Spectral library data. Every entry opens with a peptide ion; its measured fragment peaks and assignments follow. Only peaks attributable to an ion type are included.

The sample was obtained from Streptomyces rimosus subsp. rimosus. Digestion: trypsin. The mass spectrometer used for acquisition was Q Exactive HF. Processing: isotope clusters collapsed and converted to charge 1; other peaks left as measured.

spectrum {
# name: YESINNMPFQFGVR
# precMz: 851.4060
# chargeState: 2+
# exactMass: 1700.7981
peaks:
1409.701 | 31% "y12";
1392.681 | 7% "y12-NH3";
1322.680 | 10% "y11";
1209.587 | 100% "y10";
1192.561 | 13% "y10-NH3";
1095.542 | 49% "y9";
1078.510 | 7% "y9-NH3";
981.501 | 47% "y8";
833.437 | 9% "y7-NH3";
753.407 | 10% "y6";
606.341 | 6% "y5";
478.279 | 18% "y4";
380.146 | 29% "b3";
373.189 | 8% "internal PFQ";
362.136 | 29% "b3-H2O";
331.209 | 11% "y3";
315.165 | 8% "internal SIN";
293.114 | 35% "b2";
265.118 | 29% "a2";
229.093 | 9% "internal NN";
228.135 | 54% "internal IN";
201.124 | 7% "internal SI";
175.120 | 25% "y1"
}
Certainty: near certain

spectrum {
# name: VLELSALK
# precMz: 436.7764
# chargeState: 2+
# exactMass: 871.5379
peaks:
773.478 | 12% "y7";
660.396 | 25% "y6";
642.380 | 5% "y6-H2O";
531.351 | 10% "y5";
418.268 | 10% "y4";
331.235 | 4% "y3";
330.170 | 2% "internal ELS";
322.190 | 2% "y6-NH3²⁺";
312.157 | 4% "internal ELS-H2O";
272.160 | 2% "internal LSA";
260.197 | 8% "y2";
243.134 | 6% "internal LE";
215.139 | 4% "internal LE-CO";
213.161 | 14% "b2";
185.166 | 51% "a2";
185.130 | 3% "internal AL";
157.134 | 7% "internal AL-CO";
147.113 | 10% "y1";
130.087 | 4% "y1-NH3";
129.102 | 11% "y1-H2O";
102.055 | 4% "immonium E";
86.097 | 100% "immonium L/I";
84.081 | 2% "immonium K-NH3";
72.082 | 94% "immonium V"
}
Certainty: near certain